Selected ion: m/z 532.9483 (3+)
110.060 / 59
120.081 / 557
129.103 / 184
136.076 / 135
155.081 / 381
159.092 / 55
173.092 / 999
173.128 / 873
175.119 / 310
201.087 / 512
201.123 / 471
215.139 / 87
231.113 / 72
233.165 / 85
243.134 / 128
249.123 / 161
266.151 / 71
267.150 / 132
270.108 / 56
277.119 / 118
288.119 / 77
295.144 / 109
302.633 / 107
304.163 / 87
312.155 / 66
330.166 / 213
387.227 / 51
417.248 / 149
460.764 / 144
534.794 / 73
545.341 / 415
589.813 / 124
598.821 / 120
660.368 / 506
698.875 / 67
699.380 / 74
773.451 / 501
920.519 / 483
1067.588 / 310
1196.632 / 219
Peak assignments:
mz,ion
120.081,imm(F)
173.092,a2
173.128,int SL-CO
175.119,y1
201.087,b2
201.123,int SL
215.139,int LE-CO
243.134,int LE
249.123,int EF-CO
267.150,int FF-CO
270.108,b3-H2O
277.119,int EF
288.119,b3
295.144,int FF
304.163,y2
312.155,int ESL-H2O
330.166,int ESL
387.227,y6²⁺
417.248,y3
460.764,y7²⁺
545.341,y4
589.813,y9-H2O²⁺
598.821,y9²⁺
660.368,y5
698.875,y11²⁺
699.380,y11²⁺ 13C
773.451,y6
920.519,y7
1067.588,y8
1196.632,y9
Candidate: AESLEFFIDKIER (99%)
PTMs: none | Calculated mass: 1595.8195 Da | Explained intensity: 87% | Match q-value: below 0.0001 | Source protein: Kinesin light chain (EmuJ_000211900, A0A087W1F0) | Residues: 49-61 | Species: Echinococcus multilocularis | Observed mass: 1595.823 Da | Stretches of unproven order: A1-E2

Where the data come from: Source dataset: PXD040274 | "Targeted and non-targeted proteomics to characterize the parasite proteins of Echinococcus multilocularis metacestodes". Derived from Echinococcus multilocularis. Sample conditions: material: metacestode vesicle tissue; method: nanoLC C18, Q Exactive, data-dependent label-free. Enzymatic digestion was performed using trypsin. Fragment ions were generated by HCD.